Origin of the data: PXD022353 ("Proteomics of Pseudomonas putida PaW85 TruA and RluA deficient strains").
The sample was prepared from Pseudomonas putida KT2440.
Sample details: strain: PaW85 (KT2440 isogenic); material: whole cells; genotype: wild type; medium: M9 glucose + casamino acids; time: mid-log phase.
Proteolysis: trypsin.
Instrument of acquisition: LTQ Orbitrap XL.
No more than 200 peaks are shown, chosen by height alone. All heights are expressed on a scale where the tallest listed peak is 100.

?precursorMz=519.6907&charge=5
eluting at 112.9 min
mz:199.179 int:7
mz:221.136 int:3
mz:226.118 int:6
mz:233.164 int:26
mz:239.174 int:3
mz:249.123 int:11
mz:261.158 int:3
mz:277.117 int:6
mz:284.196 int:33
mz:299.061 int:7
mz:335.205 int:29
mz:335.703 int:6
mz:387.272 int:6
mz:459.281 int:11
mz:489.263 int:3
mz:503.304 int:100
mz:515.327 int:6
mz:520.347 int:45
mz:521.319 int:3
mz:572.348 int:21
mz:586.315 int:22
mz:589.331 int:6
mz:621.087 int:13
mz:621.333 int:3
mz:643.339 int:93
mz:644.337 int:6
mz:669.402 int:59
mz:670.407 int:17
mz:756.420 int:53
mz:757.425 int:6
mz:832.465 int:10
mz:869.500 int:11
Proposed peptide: IFEANKPMLKHPDKIYPGQVLR, probability 0.90
Modified residues: none | Molecular formula: C120H192N32O30S | Calculated mass: 2593.4203 Da | Precursor error: -1.2 ppm | Explained intensity: 29% | Bond coverage: 6 of 21 | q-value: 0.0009 | Species: Pseudomonas putida | Measured neutral mass: 2593.417 Da
Matched peaks:
233.164 a2+
261.158 b2+
335.205 y6++
335.703 y6++ iso1
387.272 y3+
515.327 y4+
572.348 y5+
669.402 y6+
670.407 y6+ iso1
832.465 y7+